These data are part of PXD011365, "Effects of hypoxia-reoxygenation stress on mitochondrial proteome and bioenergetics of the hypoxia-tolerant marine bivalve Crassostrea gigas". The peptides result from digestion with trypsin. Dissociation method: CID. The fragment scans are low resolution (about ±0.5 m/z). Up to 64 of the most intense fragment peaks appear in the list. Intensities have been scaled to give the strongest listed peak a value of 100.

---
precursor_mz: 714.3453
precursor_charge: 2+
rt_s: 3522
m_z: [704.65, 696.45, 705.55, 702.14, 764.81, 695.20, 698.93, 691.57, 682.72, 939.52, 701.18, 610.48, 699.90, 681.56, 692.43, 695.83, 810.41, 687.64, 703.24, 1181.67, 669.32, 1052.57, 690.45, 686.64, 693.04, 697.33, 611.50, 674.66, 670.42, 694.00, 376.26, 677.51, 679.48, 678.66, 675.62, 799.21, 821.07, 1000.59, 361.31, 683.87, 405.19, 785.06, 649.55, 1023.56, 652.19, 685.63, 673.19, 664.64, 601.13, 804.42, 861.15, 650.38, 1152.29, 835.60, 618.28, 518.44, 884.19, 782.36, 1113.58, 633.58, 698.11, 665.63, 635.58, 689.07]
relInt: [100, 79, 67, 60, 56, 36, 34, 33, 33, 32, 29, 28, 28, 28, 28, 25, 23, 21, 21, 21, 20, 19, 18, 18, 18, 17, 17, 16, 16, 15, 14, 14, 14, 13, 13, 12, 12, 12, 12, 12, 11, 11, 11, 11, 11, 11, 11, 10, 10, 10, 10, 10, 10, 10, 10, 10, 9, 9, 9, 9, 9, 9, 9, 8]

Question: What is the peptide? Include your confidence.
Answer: M(ox)VEIEEYLETR, 0.99

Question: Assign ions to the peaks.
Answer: 939.52 = y7; 681.56 = y5; 810.41 = y6; 1181.67 = y9; 1052.57 = y8; 376.26 = b3; 405.19 = y3; 1023.56 = b8; 618.28 = b5; 518.44 = y4

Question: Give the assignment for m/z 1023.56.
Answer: At m/z 1023.56 the ion is b8, which denotes the first 8 residues (MVEIEEYL), charge 1+.